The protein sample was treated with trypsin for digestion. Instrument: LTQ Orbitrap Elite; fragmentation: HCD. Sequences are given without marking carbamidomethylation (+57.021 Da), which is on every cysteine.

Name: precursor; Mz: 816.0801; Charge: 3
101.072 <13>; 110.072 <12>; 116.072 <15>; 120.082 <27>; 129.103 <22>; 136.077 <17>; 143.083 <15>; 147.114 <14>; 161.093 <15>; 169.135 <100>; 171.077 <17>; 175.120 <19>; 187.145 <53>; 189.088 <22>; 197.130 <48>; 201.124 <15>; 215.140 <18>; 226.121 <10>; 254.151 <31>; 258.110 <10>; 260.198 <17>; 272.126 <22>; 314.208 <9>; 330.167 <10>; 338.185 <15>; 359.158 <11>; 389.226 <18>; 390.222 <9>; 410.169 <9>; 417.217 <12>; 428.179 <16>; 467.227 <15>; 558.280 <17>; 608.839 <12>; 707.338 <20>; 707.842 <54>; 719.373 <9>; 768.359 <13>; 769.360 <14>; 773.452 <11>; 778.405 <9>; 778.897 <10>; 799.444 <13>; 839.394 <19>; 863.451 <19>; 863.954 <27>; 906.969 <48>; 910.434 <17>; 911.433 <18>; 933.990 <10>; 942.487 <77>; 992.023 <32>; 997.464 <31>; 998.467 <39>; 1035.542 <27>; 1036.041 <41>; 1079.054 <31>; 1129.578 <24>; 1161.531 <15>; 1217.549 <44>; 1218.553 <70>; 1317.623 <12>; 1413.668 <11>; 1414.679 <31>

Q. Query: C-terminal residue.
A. Arginine, i.e. R.

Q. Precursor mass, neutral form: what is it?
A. 2445.218 Da = 3 × (m/z − 1.00728).

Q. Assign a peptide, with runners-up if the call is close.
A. STTSSVASGLSHDREVIAESSIGR
ID confidence: 99%
Competing matches: n/a

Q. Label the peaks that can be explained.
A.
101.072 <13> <n/a>; 110.072 <12> <imm. H>; 116.072 <15> <n/a>; 120.082 <27> <n/a>; 129.103 <22> <n/a>; 136.077 <17> <n/a>; 143.083 <15> <n/a>; 147.114 <14> <n/a>; 161.093 <15> <a(2)>; 169.135 <100> <n/a>; 171.077 <17> <b(2)-H2O>; 175.120 <19> <y(1)>; 187.145 <53> <n/a>; 189.088 <22> <b(2)>; 197.130 <48> <n/a>; 201.124 <15> <n/a>; 215.140 <18> <n/a>; 226.121 <10> <n/a>; 254.151 <31> <n/a>; 258.110 <10> <n/a>; 260.198 <17> <n/a>; 272.126 <22> <b(3)-H2O>; 314.208 <9> <n/a>; 330.167 <10> <n/a>; 338.185 <15> <LSH internal>; 359.158 <11> <b(4)-H2O>; 389.226 <18> <n/a>; 390.222 <9> <n/a>; 410.169 <9> <n/a>; 417.217 <12> <n/a>; 428.179 <16> <n/a>; 467.227 <15> <n/a>; 558.280 <17> <n/a>; 608.839 <12> <y(11)(2+)>; 707.338 <20> <n/a>; 707.842 <54> <n/a>; 719.373 <9> <y(7)>; 768.359 <13> <n/a>; 769.360 <14> <n/a>; 773.452 <11> <n/a>; 778.405 <9> <y(14)(2+)>; 778.897 <10> <n/a>; 799.444 <13> <n/a>; 839.394 <19> <n/a>; 863.451 <19> <y(16)(2+)>; 863.954 <27> <y(16)(2+)+i>; 906.969 <48> <y(17)(2+)>; 910.434 <17> <n/a>; 911.433 <18> <n/a>; 933.990 <10> <n/a>; 942.487 <77> <y(18)(2+)>; 992.023 <32> <y(19)(2+)>; 997.464 <31> <n/a>; 998.467 <39> <n/a>; 1035.542 <27> <y(20)(2+)>; 1036.041 <41> <y(20)(2+)+i>; 1079.054 <31> <y(21)(2+)>; 1129.578 <24> <y(22)(2+)>; 1161.531 <15> <n/a>; 1217.549 <44> <n/a>; 1218.553 <70> <n/a>; 1317.623 <12> <n/a>; 1413.668 <11> <n/a>; 1414.679 <31> <n/a>

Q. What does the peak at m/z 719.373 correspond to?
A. m/z: 719.373 | Ion: y(7) | Description: the last 7 residues (AESSIGR), charge 1+

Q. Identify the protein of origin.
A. Uncharacterized protein (CAALFM_C111200WA, A0A1D8PF42), residues 168 to 191.

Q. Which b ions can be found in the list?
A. b2.